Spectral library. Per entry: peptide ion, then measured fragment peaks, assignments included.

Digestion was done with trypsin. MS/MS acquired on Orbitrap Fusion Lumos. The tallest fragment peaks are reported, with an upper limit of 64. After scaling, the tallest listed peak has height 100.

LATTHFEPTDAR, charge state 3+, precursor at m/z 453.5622
<mz>120.08</mz><i>15</i>[imm. F] <mz>129.07</mz><i>13</i>
<mz>129.10</mz><i>43</i> <mz>130.09</mz><i>11</i>
<mz>136.08</mz><i>21</i> <mz>147.11</mz><i>15</i>
<mz>155.08</mz><i>5</i> <mz>157.13</mz><i>32</i>[a2]
<mz>158.09</mz><i>6</i>[y1-17] <mz>159.09</mz><i>7</i>
<mz>173.13</mz><i>10</i> <mz>175.12</mz><i>19</i>[y1]
<mz>183.15</mz><i>13</i> <mz>185.13</mz><i>13</i>[b2]
<mz>187.14</mz><i>6</i> <mz>204.13</mz><i>6</i>
<mz>229.13</mz><i>7</i>[y2-17] <mz>234.14</mz><i>6</i>
<mz>239.11</mz><i>23</i>[TH internal] <mz>246.16</mz><i>100</i>[y2]
<mz>257.14</mz><i>9</i>[HF-28 internal] <mz>285.14</mz><i>12</i>[HF internal]
<mz>322.15</mz><i>7</i>[TTH-18 internal] <mz>335.19</mz><i>11</i>
<mz>340.16</mz><i>12</i>[TTH internal] <mz>357.86</mz><i>5</i>
<mz>361.19</mz><i>5</i>[y3] <mz>365.20</mz><i>6</i>
<mz>383.20</mz><i>6</i> <mz>393.19</mz><i>6</i>
<mz>396.17</mz><i>7</i>[HFE-18 internal] <mz>411.20</mz><i>8</i>[ATTH internal]
<mz>414.18</mz><i>6</i>[HFE internal] <mz>425.19</mz><i>5</i>
<mz>434.26</mz><i>7</i> <mz>462.23</mz><i>5</i>[y4]
<mz>486.73</mz><i>24</i>[y8^2+] <mz>536.28</mz><i>6</i>
<mz>537.26</mz><i>6</i>[y9^2+] <mz>542.26</mz><i>5</i>[y5-17]
<mz>558.27</mz><i>6</i> <mz>559.28</mz><i>60</i>[y5]
<mz>587.78</mz><i>6</i>[y10^2+] <mz>611.27</mz><i>5</i>
<mz>614.29</mz><i>7</i>[y11-18^2+] <mz>616.28</mz><i>6</i>
<mz>620.33</mz><i>9</i> <mz>623.30</mz><i>11</i>[y11^2+]
<mz>630.35</mz><i>8</i> <mz>636.28</mz><i>13</i>
<mz>670.32</mz><i>6</i>[y6-18] <mz>687.31</mz><i>9</i>
<mz>688.33</mz><i>35</i>[y6] <mz>707.38</mz><i>15</i>
<mz>727.31</mz><i>6</i> <mz>732.32</mz><i>5</i>
<mz>733.32</mz><i>7</i> <mz>778.41</mz><i>9</i>
<mz>835.40</mz><i>75</i>[y7] <mz>860.41</mz><i>7</i>
<mz>861.41</mz><i>8</i> <mz>972.45</mz><i>14</i>[y8]
<mz>973.47</mz><i>8</i> <mz>1022.49</mz><i>6</i>
Match confidence: 99%

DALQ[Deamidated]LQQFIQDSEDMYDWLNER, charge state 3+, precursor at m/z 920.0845
<mz>159.08</mz><i>19</i>[a2] <mz>159.09</mz><i>26</i>[imm. W]
<mz>173.13</mz><i>9</i> <mz>175.12</mz><i>32</i>[y1]
<mz>178.28</mz><i>11</i> <mz>187.07</mz><i>42</i>[b2]
<mz>197.13</mz><i>12</i> <mz>201.12</mz><i>8</i>
<mz>211.14</mz><i>8</i> <mz>215.14</mz><i>16</i>[LQ[Deamidated]-28 internal]
<mz>233.17</mz><i>11</i> <mz>242.15</mz><i>19</i>[LQ internal]
<mz>243.13</mz><i>23</i>[LQ[Deamidated] internal] <mz>244.09</mz><i>26</i>[QD internal]
<mz>255.13</mz><i>11</i> <mz>257.13</mz><i>12</i>[QQ internal]
<mz>263.07</mz><i>10</i> <mz>270.14</mz><i>10</i>
<mz>282.18</mz><i>23</i> <mz>300.16</mz><i>35</i>[b3]
<mz>304.16</mz><i>9</i>[y2] <mz>315.13</mz><i>10</i>
<mz>340.15</mz><i>8</i> <mz>353.18</mz><i>11</i>
<mz>357.18</mz><i>16</i>[IQD internal] <mz>370.21</mz><i>10</i>[LQQ internal]
<mz>371.19</mz><i>9</i>[Q[Deamidated]LQ internal] <mz>374.10</mz><i>11</i>
<mz>387.17</mz><i>8</i> <mz>418.21</mz><i>35</i>[y3]
<mz>429.20</mz><i>37</i>[b4] <mz>494.30</mz><i>10</i>
<mz>500.26</mz><i>10</i> <mz>517.28</mz><i>9</i>[LQQF internal]
<mz>531.29</mz><i>36</i>[y4] <mz>541.19</mz><i>8</i>
<mz>542.28</mz><i>18</i>[b5] <mz>670.34</mz><i>13</i>[b6]
<mz>717.24</mz><i>10</i> <mz>717.37</mz><i>100</i>[y5]
<mz>798.40</mz><i>13</i>[b7] <mz>832.40</mz><i>60</i>[y6]
<mz>849.49</mz><i>11</i> <mz>945.46</mz><i>12</i>[b8]
<mz>973.48</mz><i>11</i> <mz>995.46</mz><i>42</i>[y7]
<mz>1002.37</mz><i>9</i> <mz>1078.50</mz><i>27</i>
<mz>1104.66</mz><i>14</i> <mz>1142.51</mz><i>12</i>
<mz>1181.55</mz><i>25</i> <mz>1193.53</mz><i>27</i>
<mz>1232.70</mz><i>23</i> <mz>1233.70</mz><i>25</i>
<mz>1252.58</mz><i>20</i> <mz>1253.56</mz><i>9</i>
<mz>1257.53</mz><i>9</i> <mz>1305.56</mz><i>10</i>
<mz>1322.56</mz><i>22</i> <mz>1393.58</mz><i>12</i>
<mz>1439.67</mz><i>9</i> <mz>1508.63</mz><i>17</i>
<mz>1573.65</mz><i>9</i> <mz>1637.65</mz><i>8</i>
Match confidence: 99%